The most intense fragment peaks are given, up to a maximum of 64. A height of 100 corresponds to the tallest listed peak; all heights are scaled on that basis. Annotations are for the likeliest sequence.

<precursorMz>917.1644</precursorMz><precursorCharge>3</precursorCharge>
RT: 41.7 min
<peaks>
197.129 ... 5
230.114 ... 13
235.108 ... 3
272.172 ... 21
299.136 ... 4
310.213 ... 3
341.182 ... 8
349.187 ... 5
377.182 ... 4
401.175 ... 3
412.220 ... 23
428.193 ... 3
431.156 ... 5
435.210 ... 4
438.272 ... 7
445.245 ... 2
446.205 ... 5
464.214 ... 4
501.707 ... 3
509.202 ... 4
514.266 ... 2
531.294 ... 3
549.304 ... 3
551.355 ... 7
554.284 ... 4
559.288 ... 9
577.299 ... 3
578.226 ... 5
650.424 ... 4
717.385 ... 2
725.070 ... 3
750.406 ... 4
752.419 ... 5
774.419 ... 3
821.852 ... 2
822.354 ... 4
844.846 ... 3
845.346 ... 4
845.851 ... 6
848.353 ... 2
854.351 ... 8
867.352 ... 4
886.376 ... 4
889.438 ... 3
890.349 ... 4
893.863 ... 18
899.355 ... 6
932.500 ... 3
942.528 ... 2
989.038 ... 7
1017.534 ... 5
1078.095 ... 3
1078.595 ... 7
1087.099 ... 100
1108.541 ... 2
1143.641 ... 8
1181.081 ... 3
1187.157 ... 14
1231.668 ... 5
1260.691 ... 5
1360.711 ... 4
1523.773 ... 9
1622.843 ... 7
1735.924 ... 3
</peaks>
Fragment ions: [(197.13, "internal PV"), (230.11, "b3+"), (235.11, "internal FS"), (310.21, "internal IPV"), (349.19, "a4+"), (377.18, "b4+"), (438.27, "internal PVIQ"), (445.25, "internal FSIP"), (446.21, "b5-H2O+"), (464.21, "b5+"), (549.30, "a6+"), (551.36, "internal PVIQI"), (559.29, "b6-H2O+"), (577.30, "b6+"), (650.42, "internal PVIQIV"), (774.42, "y7+"), (889.44, "y8+"), (932.50, "y16++"), (989.04, "y17++"), (1017.53, "y9+"), (1078.10, "y19-H2O++"), (1078.60, "y19-NH3++"), (1087.10, "y19++"), (1143.64, "y20++"), (1187.16, "y21++"), (1231.67, "y11+"), (1260.69, "y22++"), (1360.71, "y12+"), (1523.77, "y13+"), (1622.84, "y14+"), (1735.92, "y15+")]
First choice: TGAFSIPVIQIVYETLKDQQEGKKG [99%]
PTMs: none
Calculated monoisotopic mass: 2748.4698 Da
Protein's organism: Homo sapiens

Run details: The sample derives from Homo sapiens. Recorded for this sample: strain: HEK293T; material: cells; treatment: control immunoprecipitation. Fragmentation | HCD.